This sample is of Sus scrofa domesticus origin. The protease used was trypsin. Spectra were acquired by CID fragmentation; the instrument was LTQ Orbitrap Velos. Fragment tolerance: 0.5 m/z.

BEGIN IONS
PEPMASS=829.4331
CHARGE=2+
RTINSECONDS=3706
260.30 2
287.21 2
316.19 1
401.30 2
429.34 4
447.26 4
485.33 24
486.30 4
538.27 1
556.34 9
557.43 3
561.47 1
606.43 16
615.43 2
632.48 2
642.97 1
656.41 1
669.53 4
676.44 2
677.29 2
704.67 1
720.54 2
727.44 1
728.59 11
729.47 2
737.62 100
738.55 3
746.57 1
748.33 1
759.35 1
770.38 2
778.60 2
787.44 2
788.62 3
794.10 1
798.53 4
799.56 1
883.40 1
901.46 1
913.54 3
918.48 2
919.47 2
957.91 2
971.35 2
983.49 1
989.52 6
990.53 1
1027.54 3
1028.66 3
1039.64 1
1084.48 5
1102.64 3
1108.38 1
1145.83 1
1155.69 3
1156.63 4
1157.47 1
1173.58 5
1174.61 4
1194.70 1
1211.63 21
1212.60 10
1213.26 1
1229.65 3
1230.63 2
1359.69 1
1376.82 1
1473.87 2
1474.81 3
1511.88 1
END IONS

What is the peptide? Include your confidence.
ALPFW(+15.99)NDEIAPQIK - probable

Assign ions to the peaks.
401.30 a4, 429.34 b4, 485.33 y4, 486.30 y4+i, 556.34 y5, 557.43 y5+i, 606.43 y10-H2O(2+), 669.53 y6, 728.59 y12-H2O(2+), 737.62 y12(2+), 798.53 y7, 799.56 y7+i, 913.54 y8, 989.52 b8, 990.53 b8+i, 1027.54 y9, 1084.48 b9-H2O, 1102.64 b9, 1155.69 b10-H2O, 1156.63 b10-NH3, 1157.47 b10-NH3+i, 1173.58 b10, 1174.61 b10+i, 1211.63 y10-H2O, 1229.65 y10, 1230.63 y10+i

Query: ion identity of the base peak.
That's y12(2+) at m/z 737.62, in other words the last 12 residues (PFWNDEIAPQIK), charge 2+.

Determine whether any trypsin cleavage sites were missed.
Zero missed sites.

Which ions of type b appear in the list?
b4, b8, b9 and b10.

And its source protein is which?
Phosphoglycerate mutase (PGAM2, B5KJG2), residues 163 to 176 (other genes whose proteins hold it: 1).